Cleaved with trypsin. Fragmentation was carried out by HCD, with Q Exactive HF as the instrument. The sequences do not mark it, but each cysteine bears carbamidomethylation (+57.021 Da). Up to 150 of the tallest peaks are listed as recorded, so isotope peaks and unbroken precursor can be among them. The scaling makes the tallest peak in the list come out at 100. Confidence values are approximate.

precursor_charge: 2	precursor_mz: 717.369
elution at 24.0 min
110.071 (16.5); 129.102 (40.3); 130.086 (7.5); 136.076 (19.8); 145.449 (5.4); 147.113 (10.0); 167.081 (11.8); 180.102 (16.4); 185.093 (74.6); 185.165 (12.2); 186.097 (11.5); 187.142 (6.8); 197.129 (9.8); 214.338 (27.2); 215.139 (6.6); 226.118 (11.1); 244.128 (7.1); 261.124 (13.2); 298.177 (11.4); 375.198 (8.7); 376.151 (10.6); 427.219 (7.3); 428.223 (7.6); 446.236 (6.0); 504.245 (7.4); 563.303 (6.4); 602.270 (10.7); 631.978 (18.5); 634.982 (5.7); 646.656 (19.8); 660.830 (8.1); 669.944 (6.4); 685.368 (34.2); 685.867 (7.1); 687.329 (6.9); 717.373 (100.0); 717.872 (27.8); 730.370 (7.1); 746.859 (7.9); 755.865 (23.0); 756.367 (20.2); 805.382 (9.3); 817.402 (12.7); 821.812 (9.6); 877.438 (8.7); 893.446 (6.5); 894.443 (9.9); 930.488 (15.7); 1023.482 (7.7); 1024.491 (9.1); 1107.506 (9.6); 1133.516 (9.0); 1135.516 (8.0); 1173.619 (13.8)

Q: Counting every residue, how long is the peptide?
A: 12 residues in total.

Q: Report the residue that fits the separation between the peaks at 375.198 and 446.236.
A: Measured gap 71.038 versus residue mass 71.037: a match to alanine (A).

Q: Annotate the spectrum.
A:
y1 +K: 147.113
y3 +NN: 375.198
y4 +A: 446.236
y7 +EEI: 817.402
y8 +L: 930.488
y10 +DK: 1173.619
y11 2+ +M(+15.99): 660.830
b2 +LM(+15.99): 261.124
b3 +D: 376.151
b4 +K: 504.245
y1-H2O: 129.102
y1-NH3: 130.086
y2-NH3: 244.128
y4-H2O: 428.223
b2-CH4SO: 197.129
precursor-CH4SO 2+: 685.368
precursor 2+: 717.373
precursor-CH4SO 2+ isotope: 685.867
precursor 2+ isotope: 717.872

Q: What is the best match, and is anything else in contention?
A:
1. LM(+15.99)DKLEEIANNK (99%)

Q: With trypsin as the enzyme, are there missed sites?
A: Yes, 1: after K4.